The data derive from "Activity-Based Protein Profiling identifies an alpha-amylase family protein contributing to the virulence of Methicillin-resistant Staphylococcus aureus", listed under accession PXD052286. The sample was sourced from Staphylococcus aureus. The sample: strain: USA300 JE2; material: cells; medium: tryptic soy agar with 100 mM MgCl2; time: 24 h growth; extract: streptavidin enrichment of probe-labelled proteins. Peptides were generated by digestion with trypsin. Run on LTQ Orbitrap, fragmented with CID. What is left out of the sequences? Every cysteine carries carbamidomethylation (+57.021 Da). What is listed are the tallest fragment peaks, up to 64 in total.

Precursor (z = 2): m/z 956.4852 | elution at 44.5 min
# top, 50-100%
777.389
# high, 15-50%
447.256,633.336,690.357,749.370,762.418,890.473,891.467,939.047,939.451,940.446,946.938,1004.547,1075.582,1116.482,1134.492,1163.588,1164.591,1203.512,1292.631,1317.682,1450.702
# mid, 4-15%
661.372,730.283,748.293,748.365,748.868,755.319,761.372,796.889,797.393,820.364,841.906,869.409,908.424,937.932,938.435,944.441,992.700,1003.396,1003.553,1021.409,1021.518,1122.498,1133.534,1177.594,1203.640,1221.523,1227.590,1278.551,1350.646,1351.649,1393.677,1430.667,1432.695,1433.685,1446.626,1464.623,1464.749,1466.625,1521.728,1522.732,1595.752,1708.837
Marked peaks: 661.372 (y7) | 762.418 (y8) | 820.364 (b7-NH3) | 891.467 (y9) | 908.424 (b8) | 1004.547 (y10) | 1021.518 (b9) | 1075.582 (y11) | 1133.534 (b10-NH3) | 1203.640 (y12) | 1317.682 (y13) | 1464.749 (y14) | 1595.752 (b15) | 1708.837 (b16)
Best candidate: YGINFNQALETGGVMLGK (confidence 99%)
Elemental formula: C85H134N22O26S | Calculated monoisotopic mass: 1910.9560 Da | Mass error: -0.1 ppm | From protein: UPF0312 protein SAV2687 (SAV2687, Q99QV4) | Protein's organism: Staphylococcus aureus | Measured neutral mass: 1910.956 Da